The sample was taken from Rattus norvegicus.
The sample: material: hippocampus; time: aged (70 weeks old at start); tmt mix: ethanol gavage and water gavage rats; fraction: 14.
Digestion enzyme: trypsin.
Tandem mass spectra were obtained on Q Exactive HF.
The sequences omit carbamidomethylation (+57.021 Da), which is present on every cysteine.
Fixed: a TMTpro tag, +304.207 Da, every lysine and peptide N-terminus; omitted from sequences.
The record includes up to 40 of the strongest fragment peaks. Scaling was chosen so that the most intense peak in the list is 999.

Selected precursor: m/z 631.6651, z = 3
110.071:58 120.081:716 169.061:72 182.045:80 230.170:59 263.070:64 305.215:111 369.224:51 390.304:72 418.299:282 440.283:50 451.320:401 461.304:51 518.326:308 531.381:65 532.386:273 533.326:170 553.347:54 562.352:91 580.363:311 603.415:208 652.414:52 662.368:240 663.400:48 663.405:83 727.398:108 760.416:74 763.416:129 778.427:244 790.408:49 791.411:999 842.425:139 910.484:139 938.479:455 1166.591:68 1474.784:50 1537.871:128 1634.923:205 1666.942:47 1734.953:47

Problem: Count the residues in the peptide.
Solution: A total of 10 residues.

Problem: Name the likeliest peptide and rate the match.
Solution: LDEEFLDM[+15.9949]EK, 99%

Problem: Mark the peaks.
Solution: 451.320 = y1 | 580.363 = y2 | 727.398 = y3 | 842.425 = y4 | 418.299 = b1 | 533.326 = b2 | 662.368 = b3 | 791.411 = b4 | 938.479 = b5 | 1166.591 = b7 | 562.352 = y2-18 | 663.400 = y3-64 | 778.427 = y4-64 | 390.304 = a1 | 763.416 = a4 | 910.484 = a5 | 263.070 = DM[+15.9949] internal | 120.081 = imm(F) | 305.215 = whole tag